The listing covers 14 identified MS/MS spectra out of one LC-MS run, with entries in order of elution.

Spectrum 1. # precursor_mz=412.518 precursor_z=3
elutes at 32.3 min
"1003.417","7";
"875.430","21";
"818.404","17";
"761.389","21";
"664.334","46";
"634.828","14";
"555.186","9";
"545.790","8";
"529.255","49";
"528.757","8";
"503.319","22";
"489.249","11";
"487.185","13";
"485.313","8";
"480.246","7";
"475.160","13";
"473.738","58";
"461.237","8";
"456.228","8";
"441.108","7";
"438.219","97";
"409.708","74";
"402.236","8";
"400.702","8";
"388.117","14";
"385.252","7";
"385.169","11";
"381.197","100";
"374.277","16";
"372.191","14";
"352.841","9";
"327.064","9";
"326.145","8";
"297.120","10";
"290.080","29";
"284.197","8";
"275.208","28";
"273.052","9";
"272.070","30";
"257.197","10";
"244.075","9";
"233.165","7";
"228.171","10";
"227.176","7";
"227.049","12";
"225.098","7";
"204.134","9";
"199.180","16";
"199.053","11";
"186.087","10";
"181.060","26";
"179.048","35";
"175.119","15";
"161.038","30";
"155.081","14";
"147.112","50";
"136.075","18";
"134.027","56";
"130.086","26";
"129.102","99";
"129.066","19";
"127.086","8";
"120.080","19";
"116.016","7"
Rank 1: C[+58.0055]QAGGPC[+58.0055]EVKK [highly likely, 90%]
Measured neutral mass: 1234.532 Da
Peaks accounted for: 147.112 y1; 275.208 y2; 374.277 y3; 503.319 y4; 664.334 y5; 761.389 y6; 381.197 y6^2; 818.404 y7; 409.708 y7^2; 875.430 y8; 438.219 y8^2; 473.738 y9^2; 290.080 b2; 475.160 b5; 129.102 y1-H2O; 130.086 y1-NH3; 257.197 y2-H2O; 485.313 y4-H2O; 372.191 y6-H2O^2; 400.702 y7-H2O^2; 528.757 y10-H2O^2; 529.255 y10-NH3^2; 272.070 b2-H2O; 273.052 b2-NH3; 555.186 b6-NH3; 134.027 a1; 127.086 internal-GP-CO; 129.066 internal-AG; 155.081 internal-GP; 186.087 internal-AGG; 228.171 internal-VK; 388.117 internal-PC[+58.0055]E; 487.185 internal-PC[+58.0055]EV

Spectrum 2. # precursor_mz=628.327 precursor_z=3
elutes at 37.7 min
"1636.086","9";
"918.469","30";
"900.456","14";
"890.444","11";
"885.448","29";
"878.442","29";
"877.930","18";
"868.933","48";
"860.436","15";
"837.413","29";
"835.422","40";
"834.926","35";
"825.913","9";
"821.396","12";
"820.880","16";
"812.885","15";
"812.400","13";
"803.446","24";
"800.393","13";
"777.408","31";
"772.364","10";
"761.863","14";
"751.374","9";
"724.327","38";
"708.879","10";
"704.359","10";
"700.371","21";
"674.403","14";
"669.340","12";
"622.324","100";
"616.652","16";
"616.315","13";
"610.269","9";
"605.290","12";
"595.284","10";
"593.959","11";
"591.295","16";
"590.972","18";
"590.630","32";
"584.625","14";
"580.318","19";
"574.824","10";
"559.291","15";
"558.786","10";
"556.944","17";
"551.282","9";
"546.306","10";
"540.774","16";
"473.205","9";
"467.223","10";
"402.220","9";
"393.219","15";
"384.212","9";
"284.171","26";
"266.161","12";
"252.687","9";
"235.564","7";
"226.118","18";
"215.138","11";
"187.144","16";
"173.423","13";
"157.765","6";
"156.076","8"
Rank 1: LTDHQEIKDEKYVHK [almost certain, 99%]
Calculated monoisotopic mass: 1881.9585 Da
Bond coverage: 13 of 14
Taxon: Enterocloster hominis
Measured neutral mass: 1881.959 Da
Peaks accounted for: 284.171 y2; 546.306 y4; 674.403 y5; 803.446 y6; 402.220 y6^2; 918.469 y7; 580.318 y9^2; 708.879 y11^2; 777.408 y12^2; 834.926 y13^2; 885.448 y14^2; 590.630 y14^3; 215.138 b2; 467.223 b4; 595.284 b5; 724.327 b6; 837.413 b7; 540.774 b9^2; 605.290 b10^2; 669.340 b11^2; 800.393 b13^2; 868.933 b14^2; 266.161 y2-H2O; 393.219 y6-H2O^2; 900.456 y7-H2O; 700.371 y11-NH3^2; 825.913 y13-H2O^2; 860.436 b14-NH3^2; 187.144 a2; 622.324 precursor-H2O^3; 835.422 y13^2+i

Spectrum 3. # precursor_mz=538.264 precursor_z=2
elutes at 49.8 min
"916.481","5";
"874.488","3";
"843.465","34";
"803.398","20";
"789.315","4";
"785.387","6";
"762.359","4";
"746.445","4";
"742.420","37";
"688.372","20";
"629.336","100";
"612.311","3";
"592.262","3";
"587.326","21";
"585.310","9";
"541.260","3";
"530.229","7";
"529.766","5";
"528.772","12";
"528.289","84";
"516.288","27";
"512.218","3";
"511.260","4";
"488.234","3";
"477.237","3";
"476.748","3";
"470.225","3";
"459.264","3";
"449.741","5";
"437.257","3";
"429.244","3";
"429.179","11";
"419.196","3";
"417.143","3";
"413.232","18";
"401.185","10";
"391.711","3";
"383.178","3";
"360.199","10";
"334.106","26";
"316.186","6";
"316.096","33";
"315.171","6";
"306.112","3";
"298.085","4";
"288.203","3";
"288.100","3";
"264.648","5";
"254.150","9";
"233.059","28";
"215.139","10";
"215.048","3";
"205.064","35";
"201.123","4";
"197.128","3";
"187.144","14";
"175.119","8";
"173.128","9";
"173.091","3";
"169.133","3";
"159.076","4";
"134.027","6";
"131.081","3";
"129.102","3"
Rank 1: C[+58.0055]ATITPNAAR [highly likely, 90%]
Measured neutral mass: 1074.513 Da
Peaks accounted for: 175.119 y1; 528.289 y5; 264.648 y5^2; 629.336 y6; 315.171 y6^2; 742.420 y7; 843.465 y8; 233.059 b2; 334.106 b3; 511.260 y5-NH3; 612.311 y6-NH3; 413.232 y8-H2O^2; 215.048 b2-H2O; 316.096 b3-H2O; 429.179 b4-H2O; 530.229 b5-H2O; 134.027 a1; 205.064 a2; 306.112 a3; 173.091 internal-AT; 187.144 internal-TI-CO; 197.128 internal-TI-H2O; 215.139 internal-TI; 316.186 internal-TIT

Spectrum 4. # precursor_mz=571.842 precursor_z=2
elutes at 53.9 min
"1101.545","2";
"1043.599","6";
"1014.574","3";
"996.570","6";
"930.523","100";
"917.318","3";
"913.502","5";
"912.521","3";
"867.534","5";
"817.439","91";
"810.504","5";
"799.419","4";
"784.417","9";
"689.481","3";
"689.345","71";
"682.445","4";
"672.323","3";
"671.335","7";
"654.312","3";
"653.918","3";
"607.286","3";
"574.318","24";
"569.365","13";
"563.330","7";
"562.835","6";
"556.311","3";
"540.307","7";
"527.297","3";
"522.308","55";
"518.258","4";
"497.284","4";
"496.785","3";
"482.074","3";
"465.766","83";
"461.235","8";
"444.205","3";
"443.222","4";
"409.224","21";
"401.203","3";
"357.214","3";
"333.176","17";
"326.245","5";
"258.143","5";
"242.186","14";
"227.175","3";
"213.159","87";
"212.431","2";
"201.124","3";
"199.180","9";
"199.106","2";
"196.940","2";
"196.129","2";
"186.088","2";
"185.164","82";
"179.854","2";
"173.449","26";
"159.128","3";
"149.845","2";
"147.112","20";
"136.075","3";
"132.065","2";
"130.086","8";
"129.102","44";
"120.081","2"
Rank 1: VLIKDIQGEK [almost certain, 99%]
Calculated monoisotopic mass: 1141.6707 Da
Bond coverage: 9 of 9
Measured neutral mass: 1141.669 Da
Peaks accounted for: 147.112 y1; 333.176 y3; 461.235 y4; 574.318 y5; 689.345 y6; 817.439 y7; 409.224 y7^2; 930.523 y8; 465.766 y8^2; 1043.599 y9; 522.308 y9^2; 213.159 b2; 326.245 b3; 569.365 b5; 682.445 b6; 810.504 b7; 867.534 b8; 996.570 b9; 129.102 y1-H2O; 130.086 y1-NH3; 258.143 y2-H2O; 443.222 y4-H2O; 444.205 y4-NH3; 556.311 y5-H2O; 671.335 y6-H2O; 672.323 y6-NH3; 912.521 y8-H2O; 913.502 y8-NH3; 185.164 a2; 562.835 precursor-H2O^2; 563.330 precursor-NH3^2; 186.088 internal-QG; 199.180 internal-LI-CO; 227.175 internal-LI; 242.186 internal-IK; 357.214 internal-IKD

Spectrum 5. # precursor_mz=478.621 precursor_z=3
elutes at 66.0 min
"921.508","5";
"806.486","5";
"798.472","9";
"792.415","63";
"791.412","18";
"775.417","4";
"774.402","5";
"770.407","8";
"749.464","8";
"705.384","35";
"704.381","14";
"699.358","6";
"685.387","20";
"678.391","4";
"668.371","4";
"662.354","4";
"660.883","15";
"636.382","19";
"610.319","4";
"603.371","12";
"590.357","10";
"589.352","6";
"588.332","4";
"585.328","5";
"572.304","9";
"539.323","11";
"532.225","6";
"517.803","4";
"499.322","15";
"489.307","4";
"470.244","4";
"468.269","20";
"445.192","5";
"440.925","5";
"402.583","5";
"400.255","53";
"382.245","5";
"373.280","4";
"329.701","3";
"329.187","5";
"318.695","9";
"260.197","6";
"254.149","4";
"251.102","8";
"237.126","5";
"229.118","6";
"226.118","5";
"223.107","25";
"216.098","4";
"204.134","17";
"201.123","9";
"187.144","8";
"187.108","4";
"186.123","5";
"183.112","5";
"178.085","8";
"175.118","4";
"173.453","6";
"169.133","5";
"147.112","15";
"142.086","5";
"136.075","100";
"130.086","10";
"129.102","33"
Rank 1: LDKTNIIHVPVGK [almost certain, 99%]
Calculated monoisotopic mass: 1432.8402 Da
Bond coverage: 10 of 12
Measured neutral mass: 1432.841 Da
Peaks accounted for: 147.112 y1; 204.134 y2; 400.255 y4; 499.322 y5; 636.382 y6; 318.695 y6^2; 749.464 y7; 539.323 y10^2; 603.371 y11^2; 402.583 y11^3; 660.883 y12^2; 440.925 y12^3; 229.118 b2; 572.304 b5; 685.387 b6; 798.472 b7; 468.269 b8^2; 517.803 b9^2; 129.102 y1-H2O; 130.086 y1-NH3; 186.123 y2-H2O; 187.108 y2-NH3; 382.245 y4-H2O; 201.123 a2; 254.149 internal-PVG
Further peaks fit a co-eluting peptide: YSDTDLIK, 2+, precursor 477.74. Ions: 251.102 b2; 260.197 y2; 373.280 y3; 589.352 y5; 704.381 y6; 791.412 y7

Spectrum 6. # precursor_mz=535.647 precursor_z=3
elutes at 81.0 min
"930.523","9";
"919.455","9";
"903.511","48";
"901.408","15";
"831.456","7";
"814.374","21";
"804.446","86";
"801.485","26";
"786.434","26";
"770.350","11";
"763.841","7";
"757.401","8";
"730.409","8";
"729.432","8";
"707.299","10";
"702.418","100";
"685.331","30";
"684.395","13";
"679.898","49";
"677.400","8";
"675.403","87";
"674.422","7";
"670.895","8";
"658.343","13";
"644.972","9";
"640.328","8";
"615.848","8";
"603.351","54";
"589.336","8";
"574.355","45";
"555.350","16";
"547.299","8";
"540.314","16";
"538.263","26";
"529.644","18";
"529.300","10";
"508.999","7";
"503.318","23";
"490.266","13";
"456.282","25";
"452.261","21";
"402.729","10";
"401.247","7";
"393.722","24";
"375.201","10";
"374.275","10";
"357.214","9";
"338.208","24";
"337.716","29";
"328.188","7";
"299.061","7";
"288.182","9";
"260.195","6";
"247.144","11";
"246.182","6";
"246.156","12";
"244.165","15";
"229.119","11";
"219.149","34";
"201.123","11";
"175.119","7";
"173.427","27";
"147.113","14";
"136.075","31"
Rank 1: FVKDIVVETAEKVK [almost certain, 99%]
Calculated monoisotopic mass: 1603.9185 Da
Bond coverage: 13 of 13
Taxon: [Clostridium] asparagiforme
Measured neutral mass: 1603.919 Da
Peaks accounted for: 147.113 y1; 246.182 y2; 374.275 y3; 503.318 y4; 574.355 y5; 675.403 y6; 338.208 y6^2; 804.446 y7; 402.729 y7^2; 903.511 y8; 452.261 y8^2; 615.848 y11^2; 679.898 y12^2; 729.432 y13^2; 247.144 b2; 490.266 b4; 603.351 b5; 702.418 b6; 801.485 b7; 401.247 b7^2; 930.523 b8; 786.434 y7-H2O; 393.722 y7-H2O^2; 670.895 y12-H2O^2; 219.149 a2; 674.422 a6; 529.644 precursor-H2O^3; 201.123 internal-DI-CO; 229.119 internal-DI; 328.188 internal-DIV; 357.214 internal-KDI; 456.282 internal-VKDI

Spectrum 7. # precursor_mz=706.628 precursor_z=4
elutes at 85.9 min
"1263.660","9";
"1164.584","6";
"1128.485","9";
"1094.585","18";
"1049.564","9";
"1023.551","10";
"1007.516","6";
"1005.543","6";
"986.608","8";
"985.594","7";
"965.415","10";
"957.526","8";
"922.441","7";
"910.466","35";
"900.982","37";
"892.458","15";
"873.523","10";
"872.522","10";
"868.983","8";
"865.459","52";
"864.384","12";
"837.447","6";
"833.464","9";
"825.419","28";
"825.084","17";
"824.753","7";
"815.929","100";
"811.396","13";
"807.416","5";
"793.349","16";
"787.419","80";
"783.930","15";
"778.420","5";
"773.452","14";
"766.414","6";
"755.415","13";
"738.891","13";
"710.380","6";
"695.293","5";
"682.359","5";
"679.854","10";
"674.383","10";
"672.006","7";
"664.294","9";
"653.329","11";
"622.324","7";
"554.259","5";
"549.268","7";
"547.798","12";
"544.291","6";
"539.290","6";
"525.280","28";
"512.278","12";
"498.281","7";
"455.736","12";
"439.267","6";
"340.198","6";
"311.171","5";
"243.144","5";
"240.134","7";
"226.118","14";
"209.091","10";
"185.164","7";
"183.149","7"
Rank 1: EKPQQAEVIAVGPGGVVDGKEITM(+15.99)QVK [almost certain, 99%]
Calculated monoisotopic mass: 2822.4848 Da
Bond coverage: 13 of 26
Measured neutral mass: 2822.483 Da
Peaks accounted for: 622.324 y5; 1049.564 y9; 1164.584 y10; 1263.660 y11; 710.380 y13^2; 738.891 y14^2; 787.419 y15^2; 815.929 y16^2; 544.291 y16^3; 865.459 y17^2; 900.982 y18^2; 957.526 y19^2; 682.359 b6; 811.396 b7; 910.466 b8; 455.736 b8^2; 1023.551 b9; 512.278 b9^2; 1094.585 b10; 547.798 b10^2; 755.415 y15-CH4SO^2; 778.420 y15-H2O^2; 783.930 y16-CH4SO^2; 807.416 y16-NH3^2; 833.464 y17-CH4SO^2; 868.983 y18-CH4SO^2; 240.134 b2-H2O; 892.458 b8-H2O; 1005.543 b9-H2O; 539.290 b10-NH3^2; 226.118 internal-PQ; 311.171 internal-VGPG; 554.259 internal-PQQAE; 653.329 internal-PQQAEV

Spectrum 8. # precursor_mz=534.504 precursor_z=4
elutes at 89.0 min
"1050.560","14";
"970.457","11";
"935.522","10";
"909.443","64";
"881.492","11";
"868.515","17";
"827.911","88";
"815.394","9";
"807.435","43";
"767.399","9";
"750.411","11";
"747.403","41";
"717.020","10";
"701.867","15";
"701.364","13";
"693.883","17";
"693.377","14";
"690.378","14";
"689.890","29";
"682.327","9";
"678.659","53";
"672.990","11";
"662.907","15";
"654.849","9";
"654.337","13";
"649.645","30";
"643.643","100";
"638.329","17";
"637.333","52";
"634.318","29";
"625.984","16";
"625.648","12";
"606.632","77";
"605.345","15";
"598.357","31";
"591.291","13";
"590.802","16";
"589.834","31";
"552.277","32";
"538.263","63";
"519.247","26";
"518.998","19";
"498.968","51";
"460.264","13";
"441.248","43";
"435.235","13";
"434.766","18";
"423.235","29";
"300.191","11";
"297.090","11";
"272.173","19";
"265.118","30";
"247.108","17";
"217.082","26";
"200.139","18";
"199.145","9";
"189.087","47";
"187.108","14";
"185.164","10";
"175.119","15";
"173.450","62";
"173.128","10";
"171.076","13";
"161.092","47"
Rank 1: TSEYC[+58.0055]DSLKDKGLVDTFR [highly likely, 90%]
Taxon: Enterocloster hominis
Measured neutral mass: 2133.987 Da
Peaks accounted for: 175.119 y1; 423.235 y3; 538.263 y4; 637.333 y5; 750.411 y6; 807.435 y7; 935.522 y8; 1050.560 y9; 589.834 y10^2; 689.890 y12^2; 460.264 y12^3; 747.403 y13^2; 827.911 y14^2; 552.277 y14^3; 909.443 y15^2; 606.632 y15^3; 649.645 y16^3; 678.659 y17^3; 189.087 b2; 171.076 b2-H2O; 161.092 a2; 217.082 internal-SE

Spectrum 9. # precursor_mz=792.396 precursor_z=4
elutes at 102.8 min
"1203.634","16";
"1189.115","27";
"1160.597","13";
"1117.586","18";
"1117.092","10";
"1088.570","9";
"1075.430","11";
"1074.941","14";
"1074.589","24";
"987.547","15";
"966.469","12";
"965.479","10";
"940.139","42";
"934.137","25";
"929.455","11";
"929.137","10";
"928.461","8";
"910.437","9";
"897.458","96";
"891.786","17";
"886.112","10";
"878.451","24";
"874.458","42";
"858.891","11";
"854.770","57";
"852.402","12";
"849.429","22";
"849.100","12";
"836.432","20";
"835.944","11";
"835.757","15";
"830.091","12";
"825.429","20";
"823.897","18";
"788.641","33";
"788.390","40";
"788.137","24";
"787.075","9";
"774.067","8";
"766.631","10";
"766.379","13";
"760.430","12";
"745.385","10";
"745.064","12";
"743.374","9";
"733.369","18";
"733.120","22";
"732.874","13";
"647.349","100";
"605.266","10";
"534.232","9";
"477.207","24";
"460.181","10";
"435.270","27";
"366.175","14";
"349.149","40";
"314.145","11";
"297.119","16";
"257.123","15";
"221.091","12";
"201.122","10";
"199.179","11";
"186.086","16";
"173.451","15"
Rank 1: YGQQGAGQGSGTTFRPGANKESINIPDFLR [almost certain, 99%]
Calculated monoisotopic mass: 3165.5592 Da
Bond coverage: 16 of 29
Taxon: [Clostridium] asparagiforme
Measured neutral mass: 3165.555 Da
Peaks accounted for: 435.270 y3; 647.349 y5; 760.430 y6; 1074.589 y9; 1203.634 y10; 835.944 y15^2; 1088.570 y19^2; 1117.092 y20^2; 745.064 y20^3; 1160.597 y21^2; 774.067 y21^3; 1189.115 y22^2; 835.757 y23^3; 854.770 y24^3; 878.451 y25^3; 897.458 y26^3; 940.139 y27^3; 221.091 b2; 349.149 b3; 477.207 b4; 534.232 b5; 605.266 b6; 460.181 b4-NH3; 1075.430 b12-NH3; 852.402 b18-H2O^2; 788.137 precursor-NH3^4; 186.086 internal-GQ; 201.122 internal-SI; 257.123 internal-QQ; 314.145 internal-GQQ; 788.390 precursor-NH3^4+i; 788.641 precursor-NH3^4+2i; 1117.586 y20^2+i

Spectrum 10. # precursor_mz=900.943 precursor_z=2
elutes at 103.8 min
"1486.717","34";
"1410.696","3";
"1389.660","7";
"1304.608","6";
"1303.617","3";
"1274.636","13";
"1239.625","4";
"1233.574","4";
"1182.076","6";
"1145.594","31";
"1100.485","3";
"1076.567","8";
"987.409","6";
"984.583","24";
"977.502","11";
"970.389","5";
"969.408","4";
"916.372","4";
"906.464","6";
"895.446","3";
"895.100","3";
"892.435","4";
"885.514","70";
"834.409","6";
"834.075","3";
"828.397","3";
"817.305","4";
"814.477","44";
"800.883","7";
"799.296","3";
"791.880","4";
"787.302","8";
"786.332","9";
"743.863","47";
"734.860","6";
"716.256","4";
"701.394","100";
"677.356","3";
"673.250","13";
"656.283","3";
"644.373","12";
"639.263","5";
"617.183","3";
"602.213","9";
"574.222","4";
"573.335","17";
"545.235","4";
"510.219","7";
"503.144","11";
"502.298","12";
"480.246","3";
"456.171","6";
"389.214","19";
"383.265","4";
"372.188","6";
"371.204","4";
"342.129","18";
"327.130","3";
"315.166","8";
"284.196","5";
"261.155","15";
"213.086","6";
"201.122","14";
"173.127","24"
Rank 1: SLNPDEC[+58.0055]VAIGAAIQGGK [highly likely, 90%]
Measured neutral mass: 1799.871 Da
Peaks accounted for: 261.155 y3; 389.214 y4; 502.298 y5; 573.335 y6; 644.373 y7; 701.394 y8; 814.477 y9; 885.514 y10; 984.583 y11; 1145.594 y12; 1274.636 y13; 1389.660 y14; 1486.717 y15; 743.863 y15^2; 800.883 y16^2; 201.122 b2; 315.166 b3; 656.283 b6; 817.305 b7; 916.372 b8; 987.409 b9; 1100.485 b10; 371.204 y4-H2O; 372.188 y4-NH3; 734.860 y15-H2O^2; 791.880 y16-H2O^2; 510.219 b5-NH3; 639.263 b6-NH3; 799.296 b7-H2O; 970.389 b9-NH3; 173.127 a2; 892.435 precursor-NH3^2; 213.086 internal-PD; 284.196 internal-VAI; 327.130 internal-NPD; 342.129 internal-PDE; 456.171 internal-NPDE; 503.144 internal-PDEC[+58.0055]; 602.213 internal-PDEC[+58.0055]V; 673.250 internal-PDEC[+58.0055]VA
Further peaks fit a co-eluting peptide: YGVAGNYVAGANIAGFEK, 2+, precursor 900.95. Ions: 480.246 y4; 906.464 y9; 977.502 y10; 1076.567 y11; 1410.696 y14

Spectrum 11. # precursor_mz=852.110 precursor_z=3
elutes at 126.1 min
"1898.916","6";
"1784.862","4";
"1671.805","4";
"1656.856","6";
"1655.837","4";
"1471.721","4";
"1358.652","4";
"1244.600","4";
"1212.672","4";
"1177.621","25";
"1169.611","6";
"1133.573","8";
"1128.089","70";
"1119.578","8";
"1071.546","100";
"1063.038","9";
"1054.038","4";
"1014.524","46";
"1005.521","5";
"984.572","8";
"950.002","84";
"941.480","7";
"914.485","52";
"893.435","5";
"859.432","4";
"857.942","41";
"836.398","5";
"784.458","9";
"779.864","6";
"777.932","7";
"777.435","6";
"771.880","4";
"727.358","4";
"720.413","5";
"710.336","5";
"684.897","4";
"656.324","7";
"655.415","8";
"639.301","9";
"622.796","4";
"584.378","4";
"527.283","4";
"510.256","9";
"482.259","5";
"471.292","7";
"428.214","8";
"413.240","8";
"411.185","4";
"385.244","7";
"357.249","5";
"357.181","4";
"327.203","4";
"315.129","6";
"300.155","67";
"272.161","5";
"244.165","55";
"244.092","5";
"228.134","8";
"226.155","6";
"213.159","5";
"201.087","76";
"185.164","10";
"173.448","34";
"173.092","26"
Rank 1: AEVLNEALC[+58.0055]NARVESIEALNIPK [highly likely, 90%]
Taxon: Enterocloster citroniae
Measured neutral mass: 2553.308 Da
Peaks accounted for: 244.165 y2; 357.249 y3; 471.292 y4; 584.378 y5; 655.415 y6; 784.458 y7; 984.572 y9; 1212.672 y11; 684.897 y12^2; 720.413 y13^2; 777.435 y14^2; 857.942 y15^2; 914.485 y16^2; 950.002 y17^2; 1014.524 y18^2; 1071.546 y19^2; 1128.089 y20^2; 1177.621 y21^2; 201.087 b2; 300.155 b3; 413.240 b4; 527.283 b5; 656.324 b6; 727.358 b7; 226.155 y2-H2O; 1005.521 y18-H2O^2; 1063.038 y19-NH3^2; 1119.578 y20-NH3^2; 510.256 b5-NH3; 639.301 b6-NH3; 710.336 b7-NH3; 173.092 a2; 272.161 a3; 385.244 a4; 185.164 internal-VL-CO; 213.159 internal-VL; 228.134 internal-LN; 244.092 internal-NE; 315.129 internal-NEA; 327.203 internal-VLN; 428.214 internal-LNEA; 777.932 y14^2+i

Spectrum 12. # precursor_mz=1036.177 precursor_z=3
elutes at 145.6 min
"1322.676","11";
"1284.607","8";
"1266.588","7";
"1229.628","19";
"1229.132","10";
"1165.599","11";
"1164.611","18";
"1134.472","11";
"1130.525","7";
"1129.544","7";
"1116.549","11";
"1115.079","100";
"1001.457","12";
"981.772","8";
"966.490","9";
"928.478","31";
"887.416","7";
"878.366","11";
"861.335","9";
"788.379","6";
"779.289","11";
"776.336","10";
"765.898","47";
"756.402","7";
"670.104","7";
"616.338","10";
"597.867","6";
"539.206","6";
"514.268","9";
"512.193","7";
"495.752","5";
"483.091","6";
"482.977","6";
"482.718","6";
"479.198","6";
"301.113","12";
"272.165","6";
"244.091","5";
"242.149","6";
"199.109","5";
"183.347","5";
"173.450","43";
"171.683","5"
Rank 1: NGEYWEVPYLPIDPSDIGREYEPIVR [highly likely, 90%]
Calculated monoisotopic mass: 3105.5084 Da
Bond coverage: 7 of 25
Measured neutral mass: 3105.509 Da
Peaks accounted for: 616.338 y10^2; 765.898 y13^2; 928.478 y16^2; 1115.079 y19^2; 1164.611 y20^2; 1229.132 y21^2; 301.113 b3; 878.366 b7; 861.335 b7-NH3; 1229.628 y21^2+i

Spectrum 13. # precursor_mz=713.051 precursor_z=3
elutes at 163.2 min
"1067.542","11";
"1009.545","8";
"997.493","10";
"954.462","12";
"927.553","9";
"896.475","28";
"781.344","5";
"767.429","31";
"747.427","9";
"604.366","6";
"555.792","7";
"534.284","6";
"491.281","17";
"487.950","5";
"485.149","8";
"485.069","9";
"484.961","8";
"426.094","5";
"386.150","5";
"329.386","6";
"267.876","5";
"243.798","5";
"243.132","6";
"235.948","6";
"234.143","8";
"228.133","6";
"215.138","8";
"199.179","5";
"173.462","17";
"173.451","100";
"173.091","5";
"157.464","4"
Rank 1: VGVDLNTASASLLEYISGISK [highly likely, 90%]
Calculated monoisotopic mass: 2136.1314 Da
Bond coverage: 6 of 20
Taxon: [Clostridium] asparagiforme
Measured neutral mass: 2136.131 Da
Peaks accounted for: 234.143 y2; 491.281 y5; 604.366 y6; 767.429 y7; 896.475 y8; 1009.545 y9; 997.493 b11-H2O

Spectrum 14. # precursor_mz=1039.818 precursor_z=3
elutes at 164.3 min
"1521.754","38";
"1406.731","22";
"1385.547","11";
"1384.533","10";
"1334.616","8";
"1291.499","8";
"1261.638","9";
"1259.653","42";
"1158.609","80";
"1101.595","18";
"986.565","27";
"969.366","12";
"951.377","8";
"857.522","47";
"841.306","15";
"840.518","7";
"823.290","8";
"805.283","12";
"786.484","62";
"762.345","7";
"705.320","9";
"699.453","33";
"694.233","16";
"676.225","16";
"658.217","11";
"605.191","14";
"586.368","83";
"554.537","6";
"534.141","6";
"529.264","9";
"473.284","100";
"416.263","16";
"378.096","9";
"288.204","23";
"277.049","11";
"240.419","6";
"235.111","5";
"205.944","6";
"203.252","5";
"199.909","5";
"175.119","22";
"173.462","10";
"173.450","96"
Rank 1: C[+58.0055]DTSSAAFQSAEAGLVDFTGDEASILGQIR [highly likely, 90%]
Taxon: [Clostridium] asparagiforme
Measured neutral mass: 3116.432 Da
Peaks accounted for: 175.119 y1; 288.204 y2; 416.263 y3; 473.284 y4; 586.368 y5; 699.453 y6; 786.484 y7; 857.522 y8; 986.565 y9; 1101.595 y10; 1158.609 y11; 1259.653 y12; 1406.731 y13; 1521.754 y14; 277.049 b2; 378.096 b3; 694.233 b7; 841.306 b8; 969.366 b9; 1384.533 b14; 605.191 b6-H2O; 676.225 b7-H2O; 823.290 b8-H2O; 1385.547 b14+i

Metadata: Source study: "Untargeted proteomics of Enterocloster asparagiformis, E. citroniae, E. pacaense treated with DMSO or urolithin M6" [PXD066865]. Conditions of this sample: material: cell lysate; treatment: vehicle (DMSO); time: 4 h. Protein digestion was performed with trypsin. MS instrument: Orbitrap Fusion.